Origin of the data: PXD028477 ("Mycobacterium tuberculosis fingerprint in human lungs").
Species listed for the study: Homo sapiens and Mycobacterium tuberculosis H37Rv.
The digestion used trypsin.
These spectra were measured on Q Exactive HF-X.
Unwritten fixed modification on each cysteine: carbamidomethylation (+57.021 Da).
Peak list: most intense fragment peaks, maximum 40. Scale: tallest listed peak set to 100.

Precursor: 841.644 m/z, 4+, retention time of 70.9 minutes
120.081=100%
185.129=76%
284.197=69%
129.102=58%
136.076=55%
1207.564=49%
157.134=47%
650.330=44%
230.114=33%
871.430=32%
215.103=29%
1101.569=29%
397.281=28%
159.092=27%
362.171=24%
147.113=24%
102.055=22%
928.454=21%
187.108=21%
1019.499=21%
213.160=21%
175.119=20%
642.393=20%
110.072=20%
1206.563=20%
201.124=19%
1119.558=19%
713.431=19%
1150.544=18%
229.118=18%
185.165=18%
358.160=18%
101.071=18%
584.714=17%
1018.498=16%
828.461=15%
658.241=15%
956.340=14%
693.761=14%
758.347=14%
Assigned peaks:
147.113 → y1+ +K
650.330 → y5+
1119.558 → y9+
956.340 → b8+
129.102 → y1-H2O+
101.071 → a1+
102.055 → E immonium
136.076 → Y immonium
159.092 → W immonium
Best match: QPNCDDPETEEAALVAIDYINQNLPWGYK
Reliability: low
Alternative assignments: none in contention
Neutral mass: 3362.547 Da